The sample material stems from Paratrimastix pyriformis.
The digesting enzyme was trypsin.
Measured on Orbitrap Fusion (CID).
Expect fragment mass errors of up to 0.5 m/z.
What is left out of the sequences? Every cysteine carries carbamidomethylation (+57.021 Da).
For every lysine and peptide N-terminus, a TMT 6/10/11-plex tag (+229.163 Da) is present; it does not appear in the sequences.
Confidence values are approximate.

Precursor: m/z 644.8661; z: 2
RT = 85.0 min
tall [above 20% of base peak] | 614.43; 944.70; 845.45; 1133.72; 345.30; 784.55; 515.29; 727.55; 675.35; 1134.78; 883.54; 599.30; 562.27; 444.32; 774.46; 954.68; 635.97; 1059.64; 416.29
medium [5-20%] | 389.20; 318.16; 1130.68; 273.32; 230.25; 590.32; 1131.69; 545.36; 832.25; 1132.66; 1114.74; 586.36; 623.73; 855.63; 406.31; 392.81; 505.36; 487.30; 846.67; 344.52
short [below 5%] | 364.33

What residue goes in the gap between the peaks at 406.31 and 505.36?
The separation is 99.05, consistent with valine (V) at residue mass 99.07.

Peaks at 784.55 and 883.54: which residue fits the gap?
Difference 98.99, in line with valine (V) (residue mass 99.07).

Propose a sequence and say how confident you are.
DVAVIGVACR
Chance of being right: 0.99

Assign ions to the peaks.
y2-17 = 318.16 | b1 = 345.30 | y3-17 = 389.20 | y3 = 406.31 | a2 = 416.29 | b2 = 444.32 | y4 = 505.36 | b3 = 515.29 | y5-17 = 545.36 | y5 = 562.27 | a4 = 586.36 | b4 = 614.43 | p-18^2 = 635.97 | y6 = 675.35 | b5 = 727.55 | y7 = 774.46 | b6 = 784.55 | y8 = 845.45 | a7 = 855.63 | b7 = 883.54 | y9 = 944.70 | b8 = 954.68 | b9 = 1114.74